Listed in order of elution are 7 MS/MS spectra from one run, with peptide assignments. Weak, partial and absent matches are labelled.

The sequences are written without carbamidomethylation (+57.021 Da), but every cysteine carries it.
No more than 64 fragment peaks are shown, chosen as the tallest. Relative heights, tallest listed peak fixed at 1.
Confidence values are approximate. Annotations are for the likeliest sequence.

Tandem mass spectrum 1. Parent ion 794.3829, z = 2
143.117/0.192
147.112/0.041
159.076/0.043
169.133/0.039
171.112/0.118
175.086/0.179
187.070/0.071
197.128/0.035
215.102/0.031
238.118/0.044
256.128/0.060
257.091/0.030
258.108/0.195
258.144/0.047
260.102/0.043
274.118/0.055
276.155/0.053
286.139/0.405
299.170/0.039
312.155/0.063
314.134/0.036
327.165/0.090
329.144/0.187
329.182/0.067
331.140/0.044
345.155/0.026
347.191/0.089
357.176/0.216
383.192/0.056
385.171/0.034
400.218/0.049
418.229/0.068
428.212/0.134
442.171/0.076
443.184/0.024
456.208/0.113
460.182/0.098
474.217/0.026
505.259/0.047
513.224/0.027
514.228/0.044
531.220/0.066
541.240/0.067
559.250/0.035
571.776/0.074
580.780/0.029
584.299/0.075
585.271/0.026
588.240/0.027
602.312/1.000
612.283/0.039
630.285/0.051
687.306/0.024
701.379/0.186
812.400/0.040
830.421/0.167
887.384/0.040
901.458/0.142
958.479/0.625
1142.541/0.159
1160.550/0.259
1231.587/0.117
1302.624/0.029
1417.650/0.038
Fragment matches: [(147.112, "y1"), (276.155, "y2"), (347.191, "y3"), (418.229, "y4"), (505.259, "y5"), (602.312, "y6"), (701.379, "y7"), (830.421, "y8"), (901.458, "y9"), (958.479, "y10"), (1160.550, "y11"), (580.780, "y11++"), (1231.587, "y12"), (1302.624, "y13"), (1417.650, "y14"), (171.112, "b2"), (286.139, "b3"), (357.176, "b4"), (428.212, "b5"), (630.285, "b6"), (687.306, "b7"), (887.384, "b9"), (329.182, "y3-H2O"), (400.218, "y4-H2O"), (584.299, "y6-H2O"), (1142.541, "y11-H2O"), (571.776, "y11-H2O++"), (143.117, "a2"), (258.144, "a3"), (159.076, "SA internal"), (169.133, "VP-CO internal"), (187.070, "DA internal"), (197.128, "VP internal"), (215.102, "VD internal"), (238.118, "PSA-H2O internal"), (256.128, "PSA internal"), (258.108, "DAA internal"), (260.102, "W[+15.9949]G internal"), (274.118, "AW[+15.9949] internal"), (327.165, "PSAA internal"), (331.140, "AW[+15.9949]G internal"), (345.155, "AAW[+15.9949] internal"), (456.208, "PSAAE internal"), (460.182, "DAAW[+15.9949] internal")]
Ranking:
  AVDAAW[+15.9949]GAEVPSAAEK (strong, 90%)
Chemical formula: C69H106N18O25
Matched intensity: 83%
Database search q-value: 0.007
Observed mass: 1586.751 Da
Order taken from the database: A1-V2

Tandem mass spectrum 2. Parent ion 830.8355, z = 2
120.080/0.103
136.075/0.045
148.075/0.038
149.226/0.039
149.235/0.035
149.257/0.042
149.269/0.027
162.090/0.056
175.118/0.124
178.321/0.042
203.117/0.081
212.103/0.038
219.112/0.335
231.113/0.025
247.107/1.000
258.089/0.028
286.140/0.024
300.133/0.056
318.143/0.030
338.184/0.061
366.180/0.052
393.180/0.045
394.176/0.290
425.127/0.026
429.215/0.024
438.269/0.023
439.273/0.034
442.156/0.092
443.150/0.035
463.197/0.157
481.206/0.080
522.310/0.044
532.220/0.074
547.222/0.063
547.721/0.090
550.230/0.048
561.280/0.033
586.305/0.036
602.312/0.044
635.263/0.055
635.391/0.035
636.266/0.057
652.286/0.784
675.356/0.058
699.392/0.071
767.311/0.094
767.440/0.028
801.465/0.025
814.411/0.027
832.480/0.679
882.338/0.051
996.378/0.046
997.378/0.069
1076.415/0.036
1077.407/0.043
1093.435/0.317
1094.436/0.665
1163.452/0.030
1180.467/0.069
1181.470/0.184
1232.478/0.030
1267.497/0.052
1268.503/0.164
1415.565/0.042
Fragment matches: [(175.118, "y1"), (338.184, "y2"), (652.286, "y5"), (767.311, "y6"), (882.338, "y7"), (996.378, "y8"), (1093.435, "y9"), (547.222, "y9++"), (1180.467, "y10"), (1267.497, "y11"), (247.107, "b2"), (394.176, "b3"), (481.206, "b4"), (635.263, "y5-NH3"), (1076.415, "y9-NH3"), (463.197, "b4-H2O"), (550.230, "b5-H2O"), (162.090, "a1"), (219.112, "a2"), (366.180, "a3"), (212.103, "PN internal"), (258.089, "PC internal"), (442.156, "PNDD internal"), (120.080, "Imm-F"), (136.075, "Imm-Y")]
Ranking:
  [+26.0157]-YGFSSPNDDPCGYR (strong, 85%)
Matched intensity: 56%
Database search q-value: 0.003
Observed mass: 1659.656 Da
Order taken from the database: Y1-G2, P10-G12

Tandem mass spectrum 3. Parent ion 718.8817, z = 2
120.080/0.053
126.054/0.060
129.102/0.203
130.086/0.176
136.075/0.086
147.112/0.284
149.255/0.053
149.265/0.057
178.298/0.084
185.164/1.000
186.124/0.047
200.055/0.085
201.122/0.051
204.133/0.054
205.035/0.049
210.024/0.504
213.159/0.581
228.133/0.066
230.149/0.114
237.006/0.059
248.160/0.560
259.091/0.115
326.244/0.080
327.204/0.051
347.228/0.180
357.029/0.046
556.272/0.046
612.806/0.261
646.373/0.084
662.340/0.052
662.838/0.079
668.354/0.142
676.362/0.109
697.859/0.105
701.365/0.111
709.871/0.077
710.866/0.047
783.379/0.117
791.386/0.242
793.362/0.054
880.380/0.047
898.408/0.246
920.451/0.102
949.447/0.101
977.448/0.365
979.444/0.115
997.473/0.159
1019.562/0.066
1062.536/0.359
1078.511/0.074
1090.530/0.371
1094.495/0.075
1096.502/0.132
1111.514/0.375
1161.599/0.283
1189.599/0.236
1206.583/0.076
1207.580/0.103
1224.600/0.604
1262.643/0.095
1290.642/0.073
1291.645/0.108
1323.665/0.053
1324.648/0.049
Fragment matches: [(147.112, "y1"), (248.160, "y2"), (347.228, "y3"), (646.373, "y6"), (898.408, "y8"), (997.473, "y9"), (1111.514, "y10"), (556.272, "y10++"), (1224.600, "y11"), (612.806, "y11++"), (1323.665, "y12"), (662.340, "y12++"), (213.159, "b2"), (326.244, "b3"), (676.362, "b6"), (791.386, "b7"), (977.448, "b9"), (1090.530, "b10"), (1189.599, "b11"), (1290.642, "b12"), (129.102, "y1-H2O"), (130.086, "y1-NH3"), (230.149, "y2-H2O"), (1094.495, "y10-NH3"), (1206.583, "y11-H2O"), (1207.580, "y11-NH3"), (185.164, "a2"), (1062.536, "a10"), (1161.599, "a11"), (709.871, "precursor-H2O++"), (201.122, "VT internal"), (228.133, "LN internal"), (662.838, "y12++ isotope"), (1291.645, "b12 isotope")]
Ranking:
  LVLNVDDEGIVTK with a sodium ion in place of a proton (+21.982 Da); the site is not settled (strong, 90%)
Observed mass: 1435.749 Da

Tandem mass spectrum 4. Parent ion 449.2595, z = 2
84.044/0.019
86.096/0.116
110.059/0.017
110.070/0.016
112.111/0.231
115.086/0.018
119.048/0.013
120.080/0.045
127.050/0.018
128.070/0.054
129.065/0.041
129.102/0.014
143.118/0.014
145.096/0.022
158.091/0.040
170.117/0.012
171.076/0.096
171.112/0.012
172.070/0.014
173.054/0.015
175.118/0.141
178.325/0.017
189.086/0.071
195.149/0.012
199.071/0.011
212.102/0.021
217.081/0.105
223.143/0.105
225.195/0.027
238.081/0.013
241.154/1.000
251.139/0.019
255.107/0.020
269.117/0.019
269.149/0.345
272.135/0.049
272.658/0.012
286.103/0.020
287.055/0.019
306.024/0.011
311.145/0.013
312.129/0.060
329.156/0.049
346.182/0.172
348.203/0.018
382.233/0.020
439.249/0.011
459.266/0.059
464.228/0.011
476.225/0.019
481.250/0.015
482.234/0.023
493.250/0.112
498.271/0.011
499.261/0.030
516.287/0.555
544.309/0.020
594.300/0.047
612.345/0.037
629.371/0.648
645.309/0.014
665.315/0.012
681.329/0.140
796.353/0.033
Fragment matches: [(175.118, "y1"), (346.182, "y3"), (459.266, "y4"), (516.287, "y5"), (629.371, "y6"), (269.149, "b2"), (382.233, "b3"), (439.249, "b4"), (158.091, "y1-NH3"), (272.135, "y2-NH3"), (329.156, "y3-NH3"), (499.261, "y5-NH3"), (612.345, "y6-NH3"), (251.139, "b2-H2O"), (128.070, "a1"), (241.154, "a2"), (143.118, "LG-CO internal"), (171.112, "LG internal"), (172.070, "GN internal"), (84.044, "Imm-E-H2O"), (86.096, "Imm-L/I")]
Ranking:
  [+26.0157]-ELLGLGNR (strong, 85%)
Matched intensity: 68%
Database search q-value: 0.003
Observed mass: 896.504 Da
Order taken from the database: E1-L2, G6-N7

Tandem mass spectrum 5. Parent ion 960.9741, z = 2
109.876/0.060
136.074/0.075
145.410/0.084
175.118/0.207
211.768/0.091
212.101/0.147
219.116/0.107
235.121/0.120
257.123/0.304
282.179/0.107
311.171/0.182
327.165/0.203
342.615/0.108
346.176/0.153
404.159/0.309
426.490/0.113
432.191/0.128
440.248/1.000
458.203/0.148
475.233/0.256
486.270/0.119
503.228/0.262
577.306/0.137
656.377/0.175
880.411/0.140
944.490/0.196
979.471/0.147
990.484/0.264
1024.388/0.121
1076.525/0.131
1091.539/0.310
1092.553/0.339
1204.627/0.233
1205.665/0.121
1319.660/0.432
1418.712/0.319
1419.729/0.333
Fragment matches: [(440.248, "y4"), (577.306, "y5"), (990.484, "y10"), (1091.539, "y11"), (1204.627, "y12"), (1319.660, "y13"), (1418.712, "y14"), (257.123, "b3"), (404.159, "b4"), (503.228, "b5"), (475.233, "a5"), (212.101, "PN internal"), (346.176, "M[+15.9949]VV internal"), (432.191, "GQM[+15.9949]V internal")]
Ranking:
  AGQM[+15.9949]VVDITGGEGIHPPNL (very strong, 99%)
Chemical formula: C82H133N23O28S
Matched intensity: 55%
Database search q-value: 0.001
Observed mass: 1919.934 Da
Order taken from the database: A1-Q3, G10-I14, P16-L19

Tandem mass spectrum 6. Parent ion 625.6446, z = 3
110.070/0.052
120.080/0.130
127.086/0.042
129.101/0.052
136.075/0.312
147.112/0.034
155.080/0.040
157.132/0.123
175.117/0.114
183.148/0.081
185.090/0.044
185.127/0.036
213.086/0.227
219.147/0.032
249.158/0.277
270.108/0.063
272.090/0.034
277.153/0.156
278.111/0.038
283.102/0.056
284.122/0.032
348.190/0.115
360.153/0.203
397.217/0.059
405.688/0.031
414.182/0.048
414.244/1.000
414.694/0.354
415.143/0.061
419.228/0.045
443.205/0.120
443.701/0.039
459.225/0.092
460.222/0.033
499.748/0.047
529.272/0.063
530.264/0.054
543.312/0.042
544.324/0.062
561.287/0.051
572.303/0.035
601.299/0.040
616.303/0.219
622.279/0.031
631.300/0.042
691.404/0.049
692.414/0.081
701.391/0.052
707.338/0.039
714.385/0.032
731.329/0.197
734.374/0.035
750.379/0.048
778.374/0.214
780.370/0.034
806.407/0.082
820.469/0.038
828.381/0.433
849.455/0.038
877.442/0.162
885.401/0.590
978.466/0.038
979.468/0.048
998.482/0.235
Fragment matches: [(175.117, "y1"), (414.244, "y4"), (529.272, "y5"), (616.303, "y6"), (731.329, "y7"), (828.381, "y8"), (414.694, "y8++"), (885.401, "y9"), (443.205, "y9++"), (998.482, "y10"), (499.748, "y10++"), (277.153, "b2"), (348.190, "b3"), (419.228, "b4"), (631.300, "b6"), (778.374, "b7"), (877.442, "b8"), (397.217, "y4-NH3"), (405.688, "y8-H2O++"), (249.158, "a2"), (750.379, "a7"), (127.086, "GP-CO internal"), (155.080, "GP internal"), (157.132, "LA-CO internal"), (185.090, "PD-CO internal"), (185.127, "LA internal"), (213.086, "PD internal"), (270.108, "GPD internal"), (284.122, "APD internal"), (360.153, "PDF internal"), (415.143, "PDSD internal"), (459.225, "PDFV internal"), (572.303, "PDFVL internal"), (120.080, "Imm-F"), (136.075, "Imm-Y")]
Ranking:
  YLAAPDFVLGPDSDPAAR (very strong, 99%)
Chemical formula: C85H127N21O27
Matched intensity: 82%
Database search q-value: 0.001
Observed mass: 1873.912 Da
Order taken from the database: Y1-L2, P5-D6, P15-A17

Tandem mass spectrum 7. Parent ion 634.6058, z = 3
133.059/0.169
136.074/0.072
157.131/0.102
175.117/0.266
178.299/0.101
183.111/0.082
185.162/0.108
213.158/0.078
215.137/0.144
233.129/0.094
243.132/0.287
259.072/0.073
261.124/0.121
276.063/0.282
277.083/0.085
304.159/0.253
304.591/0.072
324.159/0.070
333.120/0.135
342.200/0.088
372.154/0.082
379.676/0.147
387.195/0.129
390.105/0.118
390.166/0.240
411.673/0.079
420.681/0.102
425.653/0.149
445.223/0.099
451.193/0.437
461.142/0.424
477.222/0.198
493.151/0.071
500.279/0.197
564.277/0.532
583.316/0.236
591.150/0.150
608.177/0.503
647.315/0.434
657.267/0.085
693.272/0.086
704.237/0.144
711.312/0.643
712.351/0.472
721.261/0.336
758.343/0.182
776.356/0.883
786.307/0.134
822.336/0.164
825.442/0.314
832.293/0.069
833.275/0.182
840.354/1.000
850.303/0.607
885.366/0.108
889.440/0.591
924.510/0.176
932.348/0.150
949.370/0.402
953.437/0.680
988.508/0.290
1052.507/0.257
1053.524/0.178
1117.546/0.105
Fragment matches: [(175.117, "y1"), (304.159, "y2"), (711.312, "y5"), (840.354, "y6"), (420.681, "y6++"), (953.437, "y7"), (477.222, "y7++"), (1052.507, "y8"), (276.063, "b2"), (390.105, "b3"), (461.142, "b4"), (608.177, "b5"), (721.261, "b6"), (850.303, "b7"), (949.370, "b8"), (822.336, "y6-H2O"), (411.673, "y6-H2O++"), (591.150, "b5-NH3"), (704.237, "b6-NH3"), (786.307, "b7-CH4SO"), (832.293, "b7-H2O"), (833.275, "b7-NH3"), (885.366, "b8-CH4SO"), (932.348, "b8-NH3"), (185.162, "VL-CO internal"), (213.158, "VL internal"), (215.137, "LE-CO internal"), (233.129, "M[+15.9949]L-CO internal"), (243.132, "LE internal"), (261.124, "M[+15.9949]L internal"), (333.120, "NAM[+15.9949] internal"), (342.200, "LEV internal"), (372.154, "M[+15.9949]LE-H2O internal"), (390.166, "M[+15.9949]LE internal"), (493.151, "CNAM[+15.9949] internal")]
Ranking:
  DCNAM[+15.9949]LEVLEM[+31.9898]LMER (weak, 45%)
  DCNAM[+15.9949]LEVLEMLM[+31.9898]ER (weak, 40%)
The peaks do not settle the modification site.
Observed mass: 1900.796 Da

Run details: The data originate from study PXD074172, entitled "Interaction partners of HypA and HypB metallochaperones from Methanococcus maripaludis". The biological material was derived from Methanococcus maripaludis. The study identifies proteins that interact with the nickel metallochaperones HypA and HypB in the methanogen Methanococcus maripaludis. Strep-tagged HypA or HypB was overexpressed in M. maripaludis and affinity purified, and co-purifying proteins were identified by LC-MS/MS. The sample: material: Strep-Tactin affinity-purified protein complexes. Digestion was done with trypsin. Data acquired on Orbitrap Fusion Lumos.